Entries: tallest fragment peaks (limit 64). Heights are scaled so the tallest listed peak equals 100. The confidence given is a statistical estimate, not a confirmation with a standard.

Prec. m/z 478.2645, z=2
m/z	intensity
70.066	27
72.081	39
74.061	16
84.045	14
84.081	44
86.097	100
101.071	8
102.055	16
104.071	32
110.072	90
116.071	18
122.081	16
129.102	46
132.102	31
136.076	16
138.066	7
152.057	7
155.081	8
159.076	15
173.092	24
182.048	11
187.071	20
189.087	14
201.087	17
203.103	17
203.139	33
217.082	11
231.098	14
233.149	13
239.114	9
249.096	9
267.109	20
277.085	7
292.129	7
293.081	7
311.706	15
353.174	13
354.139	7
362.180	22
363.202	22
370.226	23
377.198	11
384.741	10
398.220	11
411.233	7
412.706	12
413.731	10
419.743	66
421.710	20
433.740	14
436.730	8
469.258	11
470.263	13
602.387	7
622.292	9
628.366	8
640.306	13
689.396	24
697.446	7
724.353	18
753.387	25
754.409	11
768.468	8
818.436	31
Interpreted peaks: 203.139 y2+ +LA; 602.387 y6+; 370.226 y7++ +H; 217.082 b2+ +SE; 354.139 b3+ +H; 640.306 b6+ +SKA; 753.387 b7+ +I; 377.198 b7++; 433.740 b8++ +L; 622.292 b6-H2O+; 189.087 a2+; 469.258 parent-H2O++; 84.045 immonium E-H2O; 84.081 immonium K-NH3; 86.097 immonium L/I; 102.055 immonium E; 110.072 immonium H
Match: SEHSKAILA
Probability correct: 99%
Next best: none
Mods: none
Molecular formula: C41H70N12O14
Precursor mass error: +1.0 ppm
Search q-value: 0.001

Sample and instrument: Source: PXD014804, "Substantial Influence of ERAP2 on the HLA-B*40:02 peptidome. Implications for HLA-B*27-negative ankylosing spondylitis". The sample was sourced from Homo sapiens. Experimental condition: strain: HMy2.C1R transfected with HLA-B*40:02; material: B lymphoblastoid cells; extract: HLA class I-bound peptides (W6/32 immunoaffinity, acid elution). Enzyme field: none; sample not digested. The measurements used Q Exactive as the mass spectrometer and HCD for fragmentation.